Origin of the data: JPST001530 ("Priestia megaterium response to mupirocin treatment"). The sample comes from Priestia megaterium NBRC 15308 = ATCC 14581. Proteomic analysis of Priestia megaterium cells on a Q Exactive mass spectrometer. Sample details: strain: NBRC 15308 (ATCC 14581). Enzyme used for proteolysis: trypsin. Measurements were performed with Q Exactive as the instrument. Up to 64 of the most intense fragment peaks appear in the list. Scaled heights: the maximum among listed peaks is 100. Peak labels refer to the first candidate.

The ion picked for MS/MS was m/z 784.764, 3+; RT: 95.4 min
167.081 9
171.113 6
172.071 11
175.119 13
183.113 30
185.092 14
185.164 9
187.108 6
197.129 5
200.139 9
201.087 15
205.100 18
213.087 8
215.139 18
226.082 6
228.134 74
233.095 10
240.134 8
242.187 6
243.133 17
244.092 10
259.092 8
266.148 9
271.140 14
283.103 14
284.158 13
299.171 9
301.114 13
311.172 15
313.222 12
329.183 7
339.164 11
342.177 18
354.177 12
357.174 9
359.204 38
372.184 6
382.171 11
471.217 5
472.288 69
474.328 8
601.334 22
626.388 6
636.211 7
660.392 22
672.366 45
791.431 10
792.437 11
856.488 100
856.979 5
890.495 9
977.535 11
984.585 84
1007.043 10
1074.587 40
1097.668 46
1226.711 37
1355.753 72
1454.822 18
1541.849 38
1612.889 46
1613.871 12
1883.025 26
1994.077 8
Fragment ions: 167.08 int(PS-H2O); 171.11 int(VA); 172.07 int(GN); 175.12 y1; 185.09 int(PS); 187.11 int(SV); 200.14 a3; 201.09 int(AE); 215.14 int(IE-CO); 228.13 b3; 242.19 int(IK); 243.13 int(IE); 259.09 int(EE); 271.14 int(GNV); 283.10 int(EGN-H2O); 301.11 int(EGN); 313.22 int(IKA); 342.18 y3-NH3; 359.20 y3; 472.29 y4; 601.33 y5; 672.37 y6; 856.49 y8; 984.59 y9; 1097.67 y10; 1226.71 y11; 1355.75 y12; 1454.82 y13; 1541.85 y14; 1612.89 y15; 1883.03 y18; 1994.08 b20
Peptide call: AGVIEGNVASVEEIKALAELPSR
Chance of being right: 99%
Other possibilities: none found
Mods: none
Chemical formula: C102H174N28O35
Theoretical neutral mass: 2351.2696 Da
Backbone bonds with an ion: 15 of 22
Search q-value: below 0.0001
Protein match: Large ribosomal subunit protein uL10 (rplJ, A0A0B6ANX8)
Protein positions: 110-132
Precursor neutral mass: 2351.270 Da
Apparently also in the isolation window: TMNECGIQVAETPSVMGETLIK, 3+, precursor 784.38. Ions: 233.10 b2; 474.33 y4; 636.21 b6; 660.39 y6; 791.43 y7; 890.50 y8; 977.54 y9; 1074.59 y10